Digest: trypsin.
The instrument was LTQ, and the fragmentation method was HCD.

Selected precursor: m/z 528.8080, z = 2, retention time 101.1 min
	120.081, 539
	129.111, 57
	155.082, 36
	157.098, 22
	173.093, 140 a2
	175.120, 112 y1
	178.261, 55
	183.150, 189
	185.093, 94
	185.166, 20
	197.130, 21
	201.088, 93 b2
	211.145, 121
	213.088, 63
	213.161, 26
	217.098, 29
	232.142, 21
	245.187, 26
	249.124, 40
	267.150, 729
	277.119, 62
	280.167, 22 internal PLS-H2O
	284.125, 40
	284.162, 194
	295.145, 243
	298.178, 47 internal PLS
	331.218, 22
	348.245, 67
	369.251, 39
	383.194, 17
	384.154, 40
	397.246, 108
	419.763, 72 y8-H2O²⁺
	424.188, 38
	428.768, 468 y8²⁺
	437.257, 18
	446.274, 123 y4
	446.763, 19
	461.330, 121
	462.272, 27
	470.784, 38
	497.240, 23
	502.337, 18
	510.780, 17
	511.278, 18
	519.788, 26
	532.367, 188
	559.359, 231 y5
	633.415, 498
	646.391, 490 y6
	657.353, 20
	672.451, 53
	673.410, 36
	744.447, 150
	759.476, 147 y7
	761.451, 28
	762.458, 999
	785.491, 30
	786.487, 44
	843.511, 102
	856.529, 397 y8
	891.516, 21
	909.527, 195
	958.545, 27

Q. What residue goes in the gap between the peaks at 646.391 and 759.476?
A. Here the gap is 113.085, a match for leucine or isoleucine (L/I) with its residue mass of 113.084.

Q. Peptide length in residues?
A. 10 amino acid residues.

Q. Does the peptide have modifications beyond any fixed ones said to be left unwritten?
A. No.

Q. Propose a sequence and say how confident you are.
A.
- AEPLSLGLTR, confident

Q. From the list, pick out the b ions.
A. b2.

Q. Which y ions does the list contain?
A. y1, y4, y5, y6, y7 and y8.

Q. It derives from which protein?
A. Acetate kinase (ackA, Q2K4N8), residues 41 to 50.